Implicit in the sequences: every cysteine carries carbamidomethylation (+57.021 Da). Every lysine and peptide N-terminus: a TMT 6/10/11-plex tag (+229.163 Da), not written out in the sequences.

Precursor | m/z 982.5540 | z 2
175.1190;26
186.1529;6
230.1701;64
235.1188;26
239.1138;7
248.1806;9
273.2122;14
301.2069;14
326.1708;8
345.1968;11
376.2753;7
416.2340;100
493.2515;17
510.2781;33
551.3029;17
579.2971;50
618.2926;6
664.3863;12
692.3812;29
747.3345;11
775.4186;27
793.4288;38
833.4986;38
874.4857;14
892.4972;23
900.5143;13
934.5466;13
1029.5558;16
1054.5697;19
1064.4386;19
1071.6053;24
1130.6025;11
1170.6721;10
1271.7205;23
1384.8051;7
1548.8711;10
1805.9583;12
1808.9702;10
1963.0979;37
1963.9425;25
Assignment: ADYITVHTPLLPHTR as its M+1 isotope
Estimated probability: 99%
Mods: only the fixed ones
Chemical formula: C87[13C]4H144N23[15N]O24
Bonds covered: 10 of 14
Neutral mass: 1963.093 Da (M+1 peak)
Order not shown by the fragments: P9-L11, P12-T14
Peak annotations:
175.1190;26 <y1>
186.1529;6 <?>
230.1701;64 <whole tag>
235.1188;26 <int(PH)>
239.1138;7 <int(HT)>
248.1806;9 <?>
273.2122;14 <a1>
301.2069;14 <b1>
326.1708;8 <?>
345.1968;11 <?>
376.2753;7 <?>
416.2340;100 <b2>
493.2515;17 <y4-NH3>
510.2781;33 <y4>
551.3029;17 <a3>
579.2971;50 <b3>
618.2926;6 <?>
664.3863;12 <a4>
692.3812;29 <b4>
747.3345;11 <?>
775.4186;27 <b5-H2O>
793.4288;38 <b5>
833.4986;38 <y7>
874.4857;14 <b6-H2O>
892.4972;23 <b6>
900.5143;13 <?>
934.5466;13 <y8>
1029.5558;16 <b7>
1054.5697;19 <y9-NH3>
1064.4386;19 <?>
1071.6053;24 <y9>
1130.6025;11 <b8>
1170.6721;10 <y10>
1271.7205;23 <y11>
1384.8051;7 <y12>
1548.8711;10 <?>
1805.9583;12 <?>
1808.9702;10 <?>
1963.0979;37 <precursor>
1963.9425;25 <?>

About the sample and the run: Sample conditions: organism: Eulimnogammarus cyaneus; material: whole body; mixed conditions: heat shock (24.6 °C, 24 h), control 6 °C before and after exposition, pooled reference. The digesting enzyme was trypsin. MS used: Q Exactive. Fragments with a clear isotope pattern were recalculated as singly charged ions.